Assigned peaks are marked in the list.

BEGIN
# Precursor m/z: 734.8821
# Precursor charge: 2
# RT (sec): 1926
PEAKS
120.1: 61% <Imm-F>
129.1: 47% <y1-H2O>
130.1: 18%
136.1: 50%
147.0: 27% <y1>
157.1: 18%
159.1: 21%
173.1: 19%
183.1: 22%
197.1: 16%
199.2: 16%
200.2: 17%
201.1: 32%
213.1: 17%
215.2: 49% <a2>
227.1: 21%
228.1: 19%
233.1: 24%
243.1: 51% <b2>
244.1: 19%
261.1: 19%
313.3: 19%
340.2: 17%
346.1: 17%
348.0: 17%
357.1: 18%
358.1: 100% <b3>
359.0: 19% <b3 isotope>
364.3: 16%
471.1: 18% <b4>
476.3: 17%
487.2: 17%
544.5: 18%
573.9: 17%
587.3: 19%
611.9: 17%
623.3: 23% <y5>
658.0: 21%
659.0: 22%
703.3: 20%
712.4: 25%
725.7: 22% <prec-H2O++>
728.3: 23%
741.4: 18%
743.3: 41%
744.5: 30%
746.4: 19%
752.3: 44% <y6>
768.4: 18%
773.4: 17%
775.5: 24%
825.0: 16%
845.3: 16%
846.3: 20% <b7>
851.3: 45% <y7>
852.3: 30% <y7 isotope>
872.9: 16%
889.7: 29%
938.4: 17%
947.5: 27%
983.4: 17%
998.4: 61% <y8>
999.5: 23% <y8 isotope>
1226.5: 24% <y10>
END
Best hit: LEDLFVESFEIK (0.98)
Mods: none
Monoisotopic mass: 1467.7497 Da
Share of listed intensity explained: 40%
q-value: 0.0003
From protein: RNA-binding protein pno1 (l(1)G0004, Q9VR89)
Precursor neutral mass: 1467.750 Da

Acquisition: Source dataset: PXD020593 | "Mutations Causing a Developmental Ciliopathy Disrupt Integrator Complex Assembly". Species in the dataset: Drosophila melanogaster and Homo sapiens. Nuclear extracts, anti-FLAG agarose immunoprecipitation, S-Trap digestion with trypsin; nanoLC-MS/MS on C18 PepMap column, Orbitrap Fusion, positive mode top-speed DDA with ion-trap CID MS/MS, label free. Protein cleavage by trypsin. Run on Orbitrap Fusion. MS2 resolution: low (0.5 m/z tolerance).